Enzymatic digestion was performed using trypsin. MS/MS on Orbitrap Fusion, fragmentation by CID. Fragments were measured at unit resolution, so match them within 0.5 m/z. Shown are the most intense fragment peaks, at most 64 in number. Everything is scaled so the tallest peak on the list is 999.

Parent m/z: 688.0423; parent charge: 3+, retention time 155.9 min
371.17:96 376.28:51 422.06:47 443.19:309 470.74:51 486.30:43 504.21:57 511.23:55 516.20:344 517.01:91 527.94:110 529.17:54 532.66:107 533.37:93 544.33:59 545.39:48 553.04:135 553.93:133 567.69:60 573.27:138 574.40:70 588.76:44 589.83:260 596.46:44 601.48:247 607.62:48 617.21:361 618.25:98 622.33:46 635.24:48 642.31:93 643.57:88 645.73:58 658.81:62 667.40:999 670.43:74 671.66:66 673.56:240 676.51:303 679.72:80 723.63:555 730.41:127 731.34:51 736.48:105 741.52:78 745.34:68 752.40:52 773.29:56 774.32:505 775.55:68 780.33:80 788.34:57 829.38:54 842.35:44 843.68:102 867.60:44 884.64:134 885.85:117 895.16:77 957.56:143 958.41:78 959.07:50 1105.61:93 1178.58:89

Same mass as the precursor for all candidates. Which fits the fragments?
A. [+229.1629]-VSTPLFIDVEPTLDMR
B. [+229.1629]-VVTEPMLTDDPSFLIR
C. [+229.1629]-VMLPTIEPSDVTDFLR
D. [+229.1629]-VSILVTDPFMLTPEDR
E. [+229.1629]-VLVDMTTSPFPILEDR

Candidate D. Matching the b and y ions to the spectrum gives 4 for A, 6 for B, 7 for C, 11 for D and 3 for E.

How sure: confident
Fragment matches:
- 723.63: b11^2
- 774.32: b12^2
- 617.21: y5
- 516.20: y4
- 601.48: b9^2
- 957.56: b7
- 730.41: y6
- 527.94: b8^2
- 618.25: y5 iso1
- 1105.61: y9
- 642.31: b4
- 517.01: y4 iso1
- 741.52: b5
- 958.41: b7 iso1
- 511.23: b3-H2O
- 731.34: y6 iso1
- 867.60: y15^2